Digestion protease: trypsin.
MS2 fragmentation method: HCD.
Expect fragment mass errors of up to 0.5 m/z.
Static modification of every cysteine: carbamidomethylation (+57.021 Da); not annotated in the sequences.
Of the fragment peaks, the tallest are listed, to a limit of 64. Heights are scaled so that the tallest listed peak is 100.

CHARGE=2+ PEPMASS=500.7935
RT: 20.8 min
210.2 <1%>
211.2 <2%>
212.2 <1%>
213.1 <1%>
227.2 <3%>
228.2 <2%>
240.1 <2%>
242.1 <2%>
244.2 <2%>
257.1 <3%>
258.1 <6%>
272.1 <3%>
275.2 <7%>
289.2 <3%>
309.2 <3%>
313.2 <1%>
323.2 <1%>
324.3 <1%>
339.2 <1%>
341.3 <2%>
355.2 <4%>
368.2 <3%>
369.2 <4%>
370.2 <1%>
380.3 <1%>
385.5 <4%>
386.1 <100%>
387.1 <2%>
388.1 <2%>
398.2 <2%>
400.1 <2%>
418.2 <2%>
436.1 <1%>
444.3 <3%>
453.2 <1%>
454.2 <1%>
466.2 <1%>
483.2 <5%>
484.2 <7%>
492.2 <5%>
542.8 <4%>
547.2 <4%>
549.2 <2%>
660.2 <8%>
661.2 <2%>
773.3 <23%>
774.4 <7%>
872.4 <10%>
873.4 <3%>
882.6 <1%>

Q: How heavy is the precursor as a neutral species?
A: A neutral mass of 999.572 Da follows from (m/z − 1.00728) × 2.

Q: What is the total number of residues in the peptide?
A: Residue count: 8.

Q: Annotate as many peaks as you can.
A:
- 547.2: y4
- 660.2: y5
- 773.3: y6
- 872.4: y7
- 272.1: y2-H2O
- 661.2: y5 13C
- 774.4: y6 13C
- 873.4: y7 13C

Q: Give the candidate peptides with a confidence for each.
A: KVLLEQDR (almost certain)

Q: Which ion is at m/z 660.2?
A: Peak at m/z 660.2, assigned y5: the last 5 residues (LEQDR), charge 1+.

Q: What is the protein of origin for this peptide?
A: Septation ring formation regulator EzrA (ezrA, O34894), residues 196 to 203.

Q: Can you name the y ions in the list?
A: y4, y5, y6 and y7.